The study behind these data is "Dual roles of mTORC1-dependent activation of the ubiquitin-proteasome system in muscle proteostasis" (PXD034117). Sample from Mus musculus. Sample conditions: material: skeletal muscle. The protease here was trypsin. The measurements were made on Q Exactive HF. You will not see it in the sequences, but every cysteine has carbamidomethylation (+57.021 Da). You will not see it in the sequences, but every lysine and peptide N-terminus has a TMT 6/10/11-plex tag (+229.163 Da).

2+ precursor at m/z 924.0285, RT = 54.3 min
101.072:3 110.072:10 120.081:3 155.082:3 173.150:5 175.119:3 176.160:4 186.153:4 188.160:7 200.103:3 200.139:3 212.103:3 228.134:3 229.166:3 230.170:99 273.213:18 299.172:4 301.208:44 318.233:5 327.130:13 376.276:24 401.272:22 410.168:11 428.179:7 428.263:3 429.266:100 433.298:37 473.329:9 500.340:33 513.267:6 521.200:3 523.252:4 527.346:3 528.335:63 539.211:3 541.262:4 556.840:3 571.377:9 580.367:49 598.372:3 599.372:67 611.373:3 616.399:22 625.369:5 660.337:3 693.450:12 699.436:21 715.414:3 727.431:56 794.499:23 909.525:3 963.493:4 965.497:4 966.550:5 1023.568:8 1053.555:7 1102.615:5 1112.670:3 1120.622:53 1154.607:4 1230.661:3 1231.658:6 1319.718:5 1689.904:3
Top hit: AQVAQPGGDTIFGK, probability 99%
Monoisotopic mass: 1846.0354 Da | Bonds covered: 13 of 13 | Species: Mus musculus | Observed mass: 1846.042 Da | Order taken from the database: none
Fragment assignments: b2 = 429.266 | intact tag = 230.170 | b4 = 599.372 | b3 = 528.335 | b5 = 727.431 | y9 = 1120.622 | y3 = 580.367 | b1 = 301.208 | y2 = 433.298 | a3 = 500.340 | y1 = 376.276 | y5 = 794.499 | a2 = 401.272 | a5 = 699.436 | a1 = 273.213 | internal-PGGD = 327.130 | y4 = 693.450 | a4 = 571.377 | y8 = 1023.568 | b9 = 1053.555 | internal-PGGDT = 428.179 | y10-NH3 = 1231.658 | y11 = 1319.718 | y7 = 966.550 | y9-H2O = 1102.615 | internal-PGGDTI = 541.262 | internal-QVA = 299.172 | b10 = 1154.607 | internal-QV = 228.134 | Imm-F = 120.081 | internal-PG = 155.082 | internal-AQ = 200.103 | y10-H2O = 1230.661 | y6 = 909.525 | internal-PGG = 212.103 | Imm-Q = 101.072 | internal-QV-CO = 200.139